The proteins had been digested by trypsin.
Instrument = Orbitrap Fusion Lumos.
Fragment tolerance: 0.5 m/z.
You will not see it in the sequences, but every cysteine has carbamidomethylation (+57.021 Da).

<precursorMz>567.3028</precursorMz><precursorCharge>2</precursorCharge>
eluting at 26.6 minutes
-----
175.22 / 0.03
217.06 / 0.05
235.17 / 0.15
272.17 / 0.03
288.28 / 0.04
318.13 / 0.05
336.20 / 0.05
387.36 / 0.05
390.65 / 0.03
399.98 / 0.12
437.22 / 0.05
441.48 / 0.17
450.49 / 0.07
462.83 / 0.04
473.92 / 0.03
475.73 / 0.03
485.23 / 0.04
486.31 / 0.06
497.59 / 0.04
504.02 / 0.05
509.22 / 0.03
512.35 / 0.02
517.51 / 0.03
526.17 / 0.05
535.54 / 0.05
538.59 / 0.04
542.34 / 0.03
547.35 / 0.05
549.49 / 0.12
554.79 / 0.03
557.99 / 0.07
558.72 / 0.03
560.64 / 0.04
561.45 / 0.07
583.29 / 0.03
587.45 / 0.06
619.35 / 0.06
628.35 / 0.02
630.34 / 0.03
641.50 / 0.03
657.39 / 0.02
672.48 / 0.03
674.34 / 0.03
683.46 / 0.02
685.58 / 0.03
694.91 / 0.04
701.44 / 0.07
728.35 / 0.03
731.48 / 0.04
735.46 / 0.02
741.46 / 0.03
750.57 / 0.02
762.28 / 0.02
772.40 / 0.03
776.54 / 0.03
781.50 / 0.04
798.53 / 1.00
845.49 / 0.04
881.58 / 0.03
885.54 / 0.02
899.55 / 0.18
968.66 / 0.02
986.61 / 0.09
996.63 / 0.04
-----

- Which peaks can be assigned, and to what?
  175.22 = y(1); 288.28 = y(2); 387.36 = y(3); 630.34 = y(5); 701.44 = y(6); 798.53 = y(7); 399.98 = y(7)^2; 899.55 = y(8); 986.61 = y(9); 235.17 = b(2); 336.20 = b(3); 619.35 = b(6); 683.46 = y(6)-18; 781.50 = y(7)-17; 881.58 = y(8)-18; 441.48 = y(8)-18^2; 968.66 = y(9)-18; 217.06 = b(2)-18; 318.13 = b(3)-18; 486.31 = b(5)-18

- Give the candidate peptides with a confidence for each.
  M[Oxidation]STPADKVLR - 99%

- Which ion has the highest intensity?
  m/z 798.53 = y(7); the last 7 residues (PADKVLR), charge 1+.

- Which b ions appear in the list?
  b2, b3 and b6.

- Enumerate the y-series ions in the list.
  y1, y2, y3, y5, y6, y7, y8 and y9.

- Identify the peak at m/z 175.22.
  Ion: y(1). m/z: 175.22. Corresponds to the last residue (R), charge 1+.